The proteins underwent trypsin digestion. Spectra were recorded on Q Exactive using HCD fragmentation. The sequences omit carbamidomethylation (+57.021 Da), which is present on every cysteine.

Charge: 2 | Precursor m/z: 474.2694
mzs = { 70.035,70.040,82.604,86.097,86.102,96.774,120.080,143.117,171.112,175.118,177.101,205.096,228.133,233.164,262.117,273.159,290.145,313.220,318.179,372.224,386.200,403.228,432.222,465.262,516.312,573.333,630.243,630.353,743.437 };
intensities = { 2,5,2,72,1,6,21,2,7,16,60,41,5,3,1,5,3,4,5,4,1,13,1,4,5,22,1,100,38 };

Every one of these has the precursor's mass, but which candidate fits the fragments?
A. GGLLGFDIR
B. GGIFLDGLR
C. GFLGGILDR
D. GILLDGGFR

Final answer: C, GFLGGILDR.

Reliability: almost certain
Peak annotations:
86.097 L/I immonium
120.080 F immonium
143.117 int LG-CO
171.112 int LG
175.118 y1
177.101 a2
205.096 b2
228.133 int LGG
290.145 y2
318.179 b3
372.224 y7²⁺
386.200 y3-NH3
403.228 y3
432.222 b5
465.262 p-H2O²⁺
516.312 y4
573.333 y5
630.353 y6
743.437 y7